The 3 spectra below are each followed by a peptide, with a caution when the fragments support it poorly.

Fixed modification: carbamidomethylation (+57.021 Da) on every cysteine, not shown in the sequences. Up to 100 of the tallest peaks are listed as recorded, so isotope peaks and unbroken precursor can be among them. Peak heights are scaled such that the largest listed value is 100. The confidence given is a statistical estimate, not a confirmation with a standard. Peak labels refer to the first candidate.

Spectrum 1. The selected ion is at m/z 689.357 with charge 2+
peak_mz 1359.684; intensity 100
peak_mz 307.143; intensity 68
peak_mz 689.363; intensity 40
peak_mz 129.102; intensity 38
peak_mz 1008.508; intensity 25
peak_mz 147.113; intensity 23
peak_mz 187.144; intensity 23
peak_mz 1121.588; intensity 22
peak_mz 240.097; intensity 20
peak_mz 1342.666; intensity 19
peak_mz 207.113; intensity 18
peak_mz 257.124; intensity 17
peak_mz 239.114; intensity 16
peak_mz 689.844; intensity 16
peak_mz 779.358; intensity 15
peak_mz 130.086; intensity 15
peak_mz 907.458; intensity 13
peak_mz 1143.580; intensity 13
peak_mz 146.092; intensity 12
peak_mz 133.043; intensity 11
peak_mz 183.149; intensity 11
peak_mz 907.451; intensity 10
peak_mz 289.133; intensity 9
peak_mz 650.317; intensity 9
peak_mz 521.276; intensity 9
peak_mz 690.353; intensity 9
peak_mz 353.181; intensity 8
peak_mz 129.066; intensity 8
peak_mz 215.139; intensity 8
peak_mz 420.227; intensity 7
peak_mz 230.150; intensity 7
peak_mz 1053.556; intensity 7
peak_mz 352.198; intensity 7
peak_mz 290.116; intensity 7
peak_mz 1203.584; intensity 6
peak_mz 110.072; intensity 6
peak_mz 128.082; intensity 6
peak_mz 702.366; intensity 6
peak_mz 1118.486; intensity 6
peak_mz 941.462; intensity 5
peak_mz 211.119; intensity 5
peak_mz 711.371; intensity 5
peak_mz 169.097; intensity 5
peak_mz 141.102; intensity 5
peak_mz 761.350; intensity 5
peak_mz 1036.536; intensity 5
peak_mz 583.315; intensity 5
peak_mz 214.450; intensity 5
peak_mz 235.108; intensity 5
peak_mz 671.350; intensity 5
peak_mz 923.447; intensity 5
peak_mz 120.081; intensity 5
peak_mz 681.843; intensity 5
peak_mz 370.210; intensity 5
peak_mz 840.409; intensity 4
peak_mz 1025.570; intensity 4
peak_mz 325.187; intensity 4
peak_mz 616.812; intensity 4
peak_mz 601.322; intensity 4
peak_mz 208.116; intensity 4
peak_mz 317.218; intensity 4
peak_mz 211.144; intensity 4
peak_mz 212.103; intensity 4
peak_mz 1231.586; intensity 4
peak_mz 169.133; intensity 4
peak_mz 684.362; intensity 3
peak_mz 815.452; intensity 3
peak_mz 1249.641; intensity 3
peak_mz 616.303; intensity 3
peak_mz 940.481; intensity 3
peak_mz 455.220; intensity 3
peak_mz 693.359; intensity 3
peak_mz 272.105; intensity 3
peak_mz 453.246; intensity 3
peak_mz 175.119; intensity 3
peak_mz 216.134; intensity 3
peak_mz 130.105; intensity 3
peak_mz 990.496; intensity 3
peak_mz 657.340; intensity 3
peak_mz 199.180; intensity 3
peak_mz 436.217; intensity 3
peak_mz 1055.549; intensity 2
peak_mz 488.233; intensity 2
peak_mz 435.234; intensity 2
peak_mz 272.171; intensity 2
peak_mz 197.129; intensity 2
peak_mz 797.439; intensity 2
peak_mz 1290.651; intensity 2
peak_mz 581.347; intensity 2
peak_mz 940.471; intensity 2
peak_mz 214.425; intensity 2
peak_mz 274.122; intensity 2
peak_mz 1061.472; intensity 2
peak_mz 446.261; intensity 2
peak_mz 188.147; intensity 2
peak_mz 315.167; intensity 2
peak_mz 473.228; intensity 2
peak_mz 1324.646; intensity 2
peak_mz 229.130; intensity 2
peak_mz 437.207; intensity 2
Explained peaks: {"129.102": "y1-H2O", "130.086": "y1-NH3", "130.105": "y1-H2O isotope", "133.043": "Imm-C(cam)", "147.113": "y1", "187.144": "internal LT-CO", "188.147": "internal LT-CO isotope", "197.129": "internal LT-H2O", "215.139": "internal LT", "229.130": "a2", "230.150": "internal TK", "239.114": "b2-H2O", "240.097": "b2-NH3", "257.124": "b2", "274.122": "internal IC", "289.133": "y2-H2O", "290.116": "y2-NH3", "307.143": "y2", "352.198": "b3-H2O", "353.181": "b3-NH3", "370.210": "b3", "420.227": "y3", "453.246": "b4-H2O", "488.233": "internal TKEE", "521.276": "y4", "581.347": "b5-H2O", "616.303": "b10^2+", "616.812": "y10-NH3^2+", "650.317": "y5", "711.371": "b6-NH3", "761.350": "y6-H2O", "779.358": "y6", "840.409": "b7-NH3", "907.458": "y7", "940.471": "b8-H2O", "941.462": "b8-NH3", "990.496": "y8-H2O", "1008.508": "y8", "1053.556": "b9-H2O", "1121.588": "y9", "1231.586": "b10", "1249.641": "y10"}
What it could be:
- QQLTKEETICK, probability 0.99
PTMs: only the fixed ones | Theoretical neutral mass: 1376.6970 Da | Protein match: Ankyrin repeat, SAM and basic leucine zipper domain-containing protein 1 (Asz1, Q8VD46) | Location: 246-256

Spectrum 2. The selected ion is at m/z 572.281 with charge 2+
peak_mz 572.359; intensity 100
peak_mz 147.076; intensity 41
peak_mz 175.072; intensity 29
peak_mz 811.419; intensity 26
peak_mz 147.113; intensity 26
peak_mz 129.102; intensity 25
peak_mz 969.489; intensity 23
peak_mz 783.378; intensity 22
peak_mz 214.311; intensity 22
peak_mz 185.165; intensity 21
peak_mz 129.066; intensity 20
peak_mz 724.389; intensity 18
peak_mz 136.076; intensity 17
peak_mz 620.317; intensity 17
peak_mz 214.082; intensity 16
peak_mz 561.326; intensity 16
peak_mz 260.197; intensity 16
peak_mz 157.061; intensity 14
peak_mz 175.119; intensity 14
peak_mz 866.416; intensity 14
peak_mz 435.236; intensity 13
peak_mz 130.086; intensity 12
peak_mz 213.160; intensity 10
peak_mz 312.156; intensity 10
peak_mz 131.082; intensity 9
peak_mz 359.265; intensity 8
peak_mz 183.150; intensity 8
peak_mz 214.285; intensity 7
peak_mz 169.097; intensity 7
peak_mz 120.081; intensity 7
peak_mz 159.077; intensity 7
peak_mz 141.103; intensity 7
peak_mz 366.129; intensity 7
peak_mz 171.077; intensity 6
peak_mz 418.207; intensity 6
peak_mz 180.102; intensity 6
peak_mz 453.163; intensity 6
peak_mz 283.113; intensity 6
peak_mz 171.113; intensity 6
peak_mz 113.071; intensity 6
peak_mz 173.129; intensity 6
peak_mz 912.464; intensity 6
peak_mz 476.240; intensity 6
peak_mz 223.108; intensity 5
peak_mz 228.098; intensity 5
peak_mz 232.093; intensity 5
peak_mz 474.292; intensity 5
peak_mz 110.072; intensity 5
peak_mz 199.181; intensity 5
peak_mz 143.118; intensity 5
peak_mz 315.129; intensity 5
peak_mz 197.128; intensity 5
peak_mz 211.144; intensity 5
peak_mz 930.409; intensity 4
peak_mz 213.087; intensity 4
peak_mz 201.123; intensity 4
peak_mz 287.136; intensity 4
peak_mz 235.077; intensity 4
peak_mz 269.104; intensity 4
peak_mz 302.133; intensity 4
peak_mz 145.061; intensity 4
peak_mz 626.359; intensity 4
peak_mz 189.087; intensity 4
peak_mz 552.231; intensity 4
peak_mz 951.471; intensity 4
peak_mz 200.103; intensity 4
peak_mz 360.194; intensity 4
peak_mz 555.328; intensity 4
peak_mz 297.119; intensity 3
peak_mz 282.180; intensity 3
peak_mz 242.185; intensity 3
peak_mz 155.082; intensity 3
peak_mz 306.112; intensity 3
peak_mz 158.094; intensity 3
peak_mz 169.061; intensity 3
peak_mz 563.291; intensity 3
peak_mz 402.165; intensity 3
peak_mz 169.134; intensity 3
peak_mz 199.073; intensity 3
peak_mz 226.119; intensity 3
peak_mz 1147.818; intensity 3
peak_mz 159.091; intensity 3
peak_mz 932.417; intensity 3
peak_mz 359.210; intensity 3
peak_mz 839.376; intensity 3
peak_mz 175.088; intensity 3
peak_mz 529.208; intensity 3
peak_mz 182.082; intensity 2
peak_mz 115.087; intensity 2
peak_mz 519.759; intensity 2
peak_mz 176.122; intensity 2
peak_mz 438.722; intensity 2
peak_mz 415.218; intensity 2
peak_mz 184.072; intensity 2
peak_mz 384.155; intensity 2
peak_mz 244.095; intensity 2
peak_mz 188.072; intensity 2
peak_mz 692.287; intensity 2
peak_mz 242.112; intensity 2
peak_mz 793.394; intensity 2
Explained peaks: {"129.102": "y1-H2O", "130.086": "y1-NH3", "136.076": "Imm-Y", "147.076": "a2", "147.113": "y1", "157.061": "b2-H2O", "175.072": "b2", "214.082": "b3-H2O", "232.093": "b3", "242.185": "y2-H2O", "260.197": "y2", "302.133": "internal SDV", "315.129": "b4-H2O", "359.265": "y3", "366.129": "internal YSD", "402.165": "b5-H2O", "415.218": "internal SDVL", "453.163": "internal SYSD", "474.292": "y4", "476.240": "y9-H2O^2+", "519.759": "y10-H2O^2+", "561.326": "y5", "724.389": "y6", "811.419": "y7", "912.464": "y8", "951.471": "y9-H2O", "969.489": "y9"}
What it could be:
- SSGTSYSDVLK, probability 0.75
- another sequence or form, probability 0.25

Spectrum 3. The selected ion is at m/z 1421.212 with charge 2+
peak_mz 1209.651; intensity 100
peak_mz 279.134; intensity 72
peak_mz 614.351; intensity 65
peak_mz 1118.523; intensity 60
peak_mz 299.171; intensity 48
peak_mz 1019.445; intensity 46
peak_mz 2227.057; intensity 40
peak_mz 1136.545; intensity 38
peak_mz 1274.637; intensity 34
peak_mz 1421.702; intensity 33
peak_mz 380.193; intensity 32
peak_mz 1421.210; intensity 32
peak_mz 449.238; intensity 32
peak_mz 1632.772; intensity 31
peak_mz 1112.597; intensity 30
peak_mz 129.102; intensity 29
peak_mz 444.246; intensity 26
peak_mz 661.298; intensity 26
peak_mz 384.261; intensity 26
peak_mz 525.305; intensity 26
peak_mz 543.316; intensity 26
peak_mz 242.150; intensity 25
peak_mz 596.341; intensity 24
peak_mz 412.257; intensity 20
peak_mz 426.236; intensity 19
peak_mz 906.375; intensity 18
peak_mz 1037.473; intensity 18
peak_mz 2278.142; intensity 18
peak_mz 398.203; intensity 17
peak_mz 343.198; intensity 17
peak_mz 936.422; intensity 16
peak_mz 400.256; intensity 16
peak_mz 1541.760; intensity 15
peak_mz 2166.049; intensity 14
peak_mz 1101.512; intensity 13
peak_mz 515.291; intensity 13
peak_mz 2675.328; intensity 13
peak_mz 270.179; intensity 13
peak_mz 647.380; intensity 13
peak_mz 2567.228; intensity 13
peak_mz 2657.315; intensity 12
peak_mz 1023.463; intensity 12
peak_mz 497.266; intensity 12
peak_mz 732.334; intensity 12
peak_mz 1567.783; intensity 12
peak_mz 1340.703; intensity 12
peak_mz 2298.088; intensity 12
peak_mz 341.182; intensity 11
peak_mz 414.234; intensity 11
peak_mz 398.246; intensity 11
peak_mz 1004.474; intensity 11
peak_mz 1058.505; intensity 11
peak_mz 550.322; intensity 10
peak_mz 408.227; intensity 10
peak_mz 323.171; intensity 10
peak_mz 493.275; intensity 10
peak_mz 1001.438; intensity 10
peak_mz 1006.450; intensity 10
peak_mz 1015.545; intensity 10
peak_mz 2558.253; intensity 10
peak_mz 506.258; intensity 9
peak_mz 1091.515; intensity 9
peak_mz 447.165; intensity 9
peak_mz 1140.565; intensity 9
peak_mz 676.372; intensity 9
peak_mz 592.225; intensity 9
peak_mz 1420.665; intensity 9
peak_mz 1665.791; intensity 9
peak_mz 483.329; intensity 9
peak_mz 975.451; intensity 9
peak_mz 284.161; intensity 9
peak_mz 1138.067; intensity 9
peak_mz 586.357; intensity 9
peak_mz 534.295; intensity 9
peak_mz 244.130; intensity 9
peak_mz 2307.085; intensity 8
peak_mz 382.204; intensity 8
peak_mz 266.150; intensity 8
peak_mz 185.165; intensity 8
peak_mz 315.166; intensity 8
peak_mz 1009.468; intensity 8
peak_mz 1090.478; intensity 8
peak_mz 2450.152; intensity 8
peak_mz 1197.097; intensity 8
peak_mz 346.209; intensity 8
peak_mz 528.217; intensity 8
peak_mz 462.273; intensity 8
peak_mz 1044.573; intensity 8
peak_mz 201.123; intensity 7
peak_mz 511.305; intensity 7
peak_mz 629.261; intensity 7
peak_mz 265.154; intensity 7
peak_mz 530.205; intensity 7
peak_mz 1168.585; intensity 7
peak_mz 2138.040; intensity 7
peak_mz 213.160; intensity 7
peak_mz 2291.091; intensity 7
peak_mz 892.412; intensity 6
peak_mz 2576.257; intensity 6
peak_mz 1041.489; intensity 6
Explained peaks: {"265.154": "y2", "266.150": "internal PSV-H2O", "284.161": "internal PSV", "341.182": "internal GPSV", "343.198": "b3", "400.256": "internal KTVA", "414.234": "internal SKPT", "426.236": "b4-H2O", "444.246": "b4", "449.238": "y4", "506.258": "y5", "525.305": "b5-H2O", "534.295": "internal PPPEL", "543.316": "b5", "550.322": "internal PPELL", "586.357": "a6", "596.341": "b6-H2O", "614.351": "b6", "647.380": "internal PPPELL", "661.298": "internal PSTCSK", "676.372": "y7", "1015.545": "y10", "1112.597": "y11", "1168.585": "b22^2+", "1197.097": "b23^2+", "1209.651": "y12", "1274.637": "b12", "1421.210": "parent^2+", "1421.702": "parent^2+ isotope", "1567.783": "y15", "1632.772": "b15", "2166.049": "b20"}
What it could be:
- VDKTVAPSTCSKPTCPPPELLGGPSVF, probability 0.90
PTMs: only the fixed ones | Theoretical neutral mass: 2840.4089 Da

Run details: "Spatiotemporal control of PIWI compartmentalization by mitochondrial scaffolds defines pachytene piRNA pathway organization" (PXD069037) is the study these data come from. Species: Mus musculus. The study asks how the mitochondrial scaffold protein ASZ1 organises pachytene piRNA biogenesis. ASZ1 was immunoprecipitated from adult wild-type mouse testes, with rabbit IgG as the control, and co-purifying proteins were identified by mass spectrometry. Testis lysates immunoprecipitated with anti-ASZ1 or rabbit IgG on Protein A agarose; SDS elution, SP3 trypsin digestion; C18 PepMap 35-min gradient; Q Exactive HF-X, top-10 HCD DDA. Protein cleavage by trypsin. Note that fragments of known charge are reported as if singly charged.